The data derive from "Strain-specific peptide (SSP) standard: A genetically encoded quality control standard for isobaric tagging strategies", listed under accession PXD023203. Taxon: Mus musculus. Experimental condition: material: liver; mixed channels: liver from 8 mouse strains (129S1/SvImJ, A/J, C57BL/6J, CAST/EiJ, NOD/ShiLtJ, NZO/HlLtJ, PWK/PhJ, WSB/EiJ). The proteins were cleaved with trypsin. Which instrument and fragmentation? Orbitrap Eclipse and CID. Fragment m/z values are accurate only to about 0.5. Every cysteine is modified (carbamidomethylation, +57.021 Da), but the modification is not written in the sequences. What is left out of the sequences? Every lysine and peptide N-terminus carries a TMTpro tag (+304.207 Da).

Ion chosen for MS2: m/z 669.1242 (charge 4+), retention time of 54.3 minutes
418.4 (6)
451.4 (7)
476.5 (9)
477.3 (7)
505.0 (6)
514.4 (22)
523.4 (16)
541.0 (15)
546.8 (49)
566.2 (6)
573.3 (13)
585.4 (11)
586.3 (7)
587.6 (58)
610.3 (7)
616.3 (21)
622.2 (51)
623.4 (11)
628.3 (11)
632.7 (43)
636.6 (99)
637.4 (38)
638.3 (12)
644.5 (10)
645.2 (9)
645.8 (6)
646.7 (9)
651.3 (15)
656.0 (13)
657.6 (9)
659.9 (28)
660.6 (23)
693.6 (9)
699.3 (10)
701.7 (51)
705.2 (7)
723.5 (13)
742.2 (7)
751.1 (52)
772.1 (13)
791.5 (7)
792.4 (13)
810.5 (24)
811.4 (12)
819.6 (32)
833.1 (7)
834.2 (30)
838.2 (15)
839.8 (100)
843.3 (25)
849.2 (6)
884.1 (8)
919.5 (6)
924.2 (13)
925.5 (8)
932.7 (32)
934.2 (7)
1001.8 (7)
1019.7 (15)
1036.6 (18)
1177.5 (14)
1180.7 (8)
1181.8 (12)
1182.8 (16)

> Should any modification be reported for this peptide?
Modifications to report: none.

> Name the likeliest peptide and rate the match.
* AFLSSPEHVNRPINGNGKQ 99%

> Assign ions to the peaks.
644.5 y_9(2+), 701.7 y_10(2+), 751.1 y_11(2+), 819.6 y_12(2+), 546.8 y_12(3+), 884.1 y_13(2+), 932.7 y_14(2+), 622.2 y_14(3+), 651.3 y_15(3+), 523.4 b_2, 723.5 b_4, 810.5 b_5, 1036.6 b_7, 587.6 b_8(2+), 772.1 b_11(2+), 585.4 b_13(3+), 934.2 b_14(2+), 699.3 b_17(3+), 636.6 y_3 or b_3, 1019.7 y_16(2+) or b_16(2+), 811.4 b_5 M+1

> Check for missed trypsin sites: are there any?
1, namely after K18.

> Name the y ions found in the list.
y9, y10, y11, y12, y13, y14 and y15.

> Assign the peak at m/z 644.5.
The peak at m/z 644.5 comes from y_9(2+), that is, the last 9 residues (RPINGNGKQ), charge 2+.

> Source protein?
Glutathione S-transferase P 2 (Gstp2, P46425), residues 192 to 210 (shared; other genes: 1).